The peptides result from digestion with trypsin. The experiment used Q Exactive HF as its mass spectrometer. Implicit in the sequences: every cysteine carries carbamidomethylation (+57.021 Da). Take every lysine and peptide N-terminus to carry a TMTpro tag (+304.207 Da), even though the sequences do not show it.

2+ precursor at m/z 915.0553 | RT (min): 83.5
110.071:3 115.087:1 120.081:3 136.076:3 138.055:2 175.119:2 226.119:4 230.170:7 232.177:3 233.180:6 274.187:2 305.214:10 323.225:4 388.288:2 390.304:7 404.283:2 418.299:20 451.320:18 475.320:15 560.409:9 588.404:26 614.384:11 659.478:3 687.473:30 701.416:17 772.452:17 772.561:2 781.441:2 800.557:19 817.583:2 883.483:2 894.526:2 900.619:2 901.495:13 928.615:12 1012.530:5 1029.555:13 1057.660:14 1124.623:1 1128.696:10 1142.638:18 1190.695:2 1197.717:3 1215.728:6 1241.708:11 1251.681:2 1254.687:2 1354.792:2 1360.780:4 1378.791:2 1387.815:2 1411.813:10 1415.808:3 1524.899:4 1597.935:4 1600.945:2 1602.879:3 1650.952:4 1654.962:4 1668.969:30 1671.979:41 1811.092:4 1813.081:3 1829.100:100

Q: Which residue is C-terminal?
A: Lysine (K)

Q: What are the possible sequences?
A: LGIVLQEASYK
Posterior probability: 0.99

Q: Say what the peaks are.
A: 451.32 (y1), 614.38 (y2), 701.42 (y3), 772.45 (y4), 901.50 (y5), 1029.56 (y6), 1142.64 (y7), 1241.71 (y8), 1354.79 (y9), 1411.81 (y10), 418.30 (b1), 475.32 (b2), 588.40 (b3), 687.47 (b4), 800.56 (b5), 928.62 (b6), 1057.66 (b7), 1128.70 (b8), 1215.73 (b9), 1378.79 (b10), 883.48 (y5-H2O), 1012.53 (y6-NH3), 1124.62 (y7-H2O), 1197.72 (b9-H2O), 1360.78 (b10-H2O), 390.30 (a1), 560.41 (a3), 659.48 (a4), 772.56 (a5), 900.62 (a6), 1829.10 (precursor), 136.08 (Imm-Y), 305.21 (whole tag)

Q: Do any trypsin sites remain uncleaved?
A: Count: 0.

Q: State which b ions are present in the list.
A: b1, b2, b3, b4, b5, b6, b7, b8, b9 and b10.

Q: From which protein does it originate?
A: Coronin (Coro2a, A0A0G2QC56), residues 230 to 240 (shared; other genes: 1).